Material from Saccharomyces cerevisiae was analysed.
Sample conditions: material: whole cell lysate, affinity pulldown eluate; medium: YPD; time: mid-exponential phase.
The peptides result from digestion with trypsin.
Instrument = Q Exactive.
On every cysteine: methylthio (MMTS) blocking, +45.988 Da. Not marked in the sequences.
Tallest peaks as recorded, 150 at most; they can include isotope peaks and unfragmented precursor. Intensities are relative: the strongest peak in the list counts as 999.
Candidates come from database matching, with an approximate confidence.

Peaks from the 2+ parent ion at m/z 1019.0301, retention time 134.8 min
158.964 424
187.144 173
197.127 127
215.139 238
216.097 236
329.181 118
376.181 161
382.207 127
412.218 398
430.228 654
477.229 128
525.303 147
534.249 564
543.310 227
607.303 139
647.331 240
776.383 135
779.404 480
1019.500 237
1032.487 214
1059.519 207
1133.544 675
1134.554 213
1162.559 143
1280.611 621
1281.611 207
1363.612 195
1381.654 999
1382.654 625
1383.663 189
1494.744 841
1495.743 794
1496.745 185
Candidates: {"LTSQILTFTQQELGTNDK": 0.99}
Modifications: none | Theoretical neutral mass: 2036.0426 Da | Precursor error: +1.5 ppm | Intensity explained: 82% | Bond coverage: 12 of 17 | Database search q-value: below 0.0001 | Protein: Uncharacterized membrane protein YHL071W (YHL017W, P38745) | Location: 130-147 | Protein's organism: Saccharomyces cerevisiae | Precursor neutral mass: 2036.046 Da
Fragment matches: y3 +NDK 376.181; y4 +T 477.229; y5 +G 534.249; y6 +L 647.331; y7 +E 776.383; y9 +QQ 1032.487; y10 +T 1133.544; y11 +F 1280.611; y12 +T 1381.654; y13 +L 1494.744; b2 +LT 215.139; b4 +SQ 430.228; b5 +I 543.310; b2-H2O 197.127; b4-H2O 412.218; b5-H2O 525.303; a2 187.144; internal SQ 216.097; internal SQI 329.181; y10 13C 1134.554; y11 13C 1281.611; y12 13C 1382.654; y12 13C2 1383.663; y13 13C 1495.743; y13 13C2 1496.745